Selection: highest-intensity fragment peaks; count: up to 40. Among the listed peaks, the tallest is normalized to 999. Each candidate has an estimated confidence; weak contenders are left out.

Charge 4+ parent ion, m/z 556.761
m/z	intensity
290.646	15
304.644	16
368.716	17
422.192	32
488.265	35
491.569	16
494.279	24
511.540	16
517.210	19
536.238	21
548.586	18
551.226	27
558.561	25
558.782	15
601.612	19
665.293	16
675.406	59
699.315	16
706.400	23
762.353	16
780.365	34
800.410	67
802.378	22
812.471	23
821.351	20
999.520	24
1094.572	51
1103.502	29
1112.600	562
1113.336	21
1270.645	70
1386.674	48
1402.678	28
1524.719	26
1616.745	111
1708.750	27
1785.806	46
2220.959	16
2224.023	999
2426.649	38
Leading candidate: HFHWGSSDGQGSEHTVNK(+86.04)K - 40%
Measured neutral mass: 2223.015 Da
Peak identities: 675.406 is y5, 1270.645 is y11, 491.569 is y13^3, 780.365 is y14^2, 1616.745 is y15, 601.612 is y16^3, 422.192 is b3, 665.293 is b5, 517.210 is b14^3, 1785.806 is y16-NH3, 821.351 is b7-H2O

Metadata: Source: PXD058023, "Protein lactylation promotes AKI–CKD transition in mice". This sample is of Mus musculus origin. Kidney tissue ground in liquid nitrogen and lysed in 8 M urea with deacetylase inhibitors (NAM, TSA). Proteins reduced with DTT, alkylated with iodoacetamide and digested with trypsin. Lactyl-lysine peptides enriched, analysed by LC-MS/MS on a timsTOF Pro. Sample details: material: kidney. The proteins were cleaved with trypsin. Acquisition instrument: timsTOF Pro. Note that fragments of known charge are reported as if singly charged.